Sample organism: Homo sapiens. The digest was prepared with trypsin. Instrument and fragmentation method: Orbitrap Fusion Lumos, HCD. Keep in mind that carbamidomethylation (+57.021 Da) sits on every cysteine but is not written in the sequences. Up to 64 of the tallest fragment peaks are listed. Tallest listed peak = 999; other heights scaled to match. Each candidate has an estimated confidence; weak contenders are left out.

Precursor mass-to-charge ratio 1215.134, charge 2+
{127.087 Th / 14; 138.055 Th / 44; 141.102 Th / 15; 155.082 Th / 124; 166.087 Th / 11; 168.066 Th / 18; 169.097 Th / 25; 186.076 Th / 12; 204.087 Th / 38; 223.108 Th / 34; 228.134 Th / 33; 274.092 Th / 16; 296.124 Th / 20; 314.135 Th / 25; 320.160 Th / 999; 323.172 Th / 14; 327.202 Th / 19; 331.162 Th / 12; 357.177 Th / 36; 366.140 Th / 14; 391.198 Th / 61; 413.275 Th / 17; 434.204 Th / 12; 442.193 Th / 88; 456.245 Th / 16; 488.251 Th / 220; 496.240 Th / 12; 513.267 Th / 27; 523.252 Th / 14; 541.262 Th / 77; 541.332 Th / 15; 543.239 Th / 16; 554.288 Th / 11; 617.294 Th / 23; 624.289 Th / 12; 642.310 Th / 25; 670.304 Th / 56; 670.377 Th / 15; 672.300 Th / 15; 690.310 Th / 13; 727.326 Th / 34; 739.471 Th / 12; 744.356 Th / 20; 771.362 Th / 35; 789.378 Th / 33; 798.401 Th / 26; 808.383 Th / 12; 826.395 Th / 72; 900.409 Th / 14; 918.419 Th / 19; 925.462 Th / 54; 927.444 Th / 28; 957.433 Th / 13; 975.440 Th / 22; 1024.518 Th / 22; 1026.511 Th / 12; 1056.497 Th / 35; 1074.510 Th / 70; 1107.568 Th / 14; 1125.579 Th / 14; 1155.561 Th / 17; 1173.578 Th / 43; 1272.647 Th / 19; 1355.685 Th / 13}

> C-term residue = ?
Phenylalanine, i.e. F.

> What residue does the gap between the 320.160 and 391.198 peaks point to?
The gap comes to 71.038. The residue that fits is alanine (A), residue mass 71.037.

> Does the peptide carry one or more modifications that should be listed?
Negative.

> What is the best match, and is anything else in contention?
FTPSEQVEGVVVTLVNLEPAPGF
Confidence: 99%
Could also be: none in contention

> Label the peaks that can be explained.
320.160: y3, 488.251: y5, 155.082: PG internal, 442.193: PSEQ internal, 541.262: PSEQV internal, 1074.510: b10, 391.198: y4, 670.304: PSEQVE internal, 1173.578: b11, 357.177: EQV internal, 771.362: b7-H2O, 1056.497: b10-H2O, 223.108: y2, 789.378: b7, 228.134: QV internal, 314.135: PSE internal, 169.097: PA internal, 617.294: y6, 975.440: b9, 296.124: PSE-H2O internal, 327.202: LVN internal, 918.419: b8, 1272.647: b12, 1155.561: b11-H2O, 413.275: VVTL internal, 456.245: VNLE internal, 672.300: b6-H2O, 141.102: PA-CO internal, 900.409: b8-H2O, 127.087: PG-CO internal, 323.172: PAPG internal, 690.310: b6, 957.433: b9-H2O, 1355.685: b13-H2O, 166.087: y1